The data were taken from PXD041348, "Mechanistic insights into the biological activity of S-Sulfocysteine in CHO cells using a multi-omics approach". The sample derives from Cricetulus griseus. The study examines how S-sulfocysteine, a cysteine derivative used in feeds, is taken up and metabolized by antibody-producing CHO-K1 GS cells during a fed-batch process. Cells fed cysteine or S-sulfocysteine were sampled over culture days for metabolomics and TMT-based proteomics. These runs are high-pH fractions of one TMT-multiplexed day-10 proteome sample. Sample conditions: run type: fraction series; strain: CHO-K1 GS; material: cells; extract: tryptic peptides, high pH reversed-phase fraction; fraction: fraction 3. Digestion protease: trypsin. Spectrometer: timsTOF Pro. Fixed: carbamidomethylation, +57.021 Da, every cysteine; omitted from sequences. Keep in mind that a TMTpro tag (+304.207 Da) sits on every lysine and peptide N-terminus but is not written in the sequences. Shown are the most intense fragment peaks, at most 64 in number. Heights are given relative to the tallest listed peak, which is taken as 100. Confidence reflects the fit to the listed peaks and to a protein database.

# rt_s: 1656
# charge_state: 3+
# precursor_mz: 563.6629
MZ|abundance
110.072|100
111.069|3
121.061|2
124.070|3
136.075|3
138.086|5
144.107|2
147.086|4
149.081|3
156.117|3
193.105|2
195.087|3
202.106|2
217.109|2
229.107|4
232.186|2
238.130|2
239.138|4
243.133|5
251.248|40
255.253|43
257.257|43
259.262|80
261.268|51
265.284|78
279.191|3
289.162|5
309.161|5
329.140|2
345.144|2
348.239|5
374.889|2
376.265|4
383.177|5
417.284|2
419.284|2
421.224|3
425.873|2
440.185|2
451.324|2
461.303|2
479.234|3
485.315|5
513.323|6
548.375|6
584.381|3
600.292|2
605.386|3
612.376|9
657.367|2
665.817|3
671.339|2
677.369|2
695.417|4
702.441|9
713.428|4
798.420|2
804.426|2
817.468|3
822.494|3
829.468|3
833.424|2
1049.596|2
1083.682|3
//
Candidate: AHVTHHPGPK [high]
Mods: only the fixed ones | Calculated monoisotopic mass: 1687.9768 Da | Error: -5.8 ppm | Explained intensity: 24% | Neutral mass: 1687.967 Da | Residues whose order the peaks leave open: H2-V3
Fragment annotation:
451.32 → y1
548.38 → y2
605.39 → y3
702.44 → y4
657.37 → y9^2
612.38 → b3
713.43 → b4
822.49 → y5-NH3
695.42 → b4-H2O
485.32 → a2
584.38 → a3
110.07 → Imm-H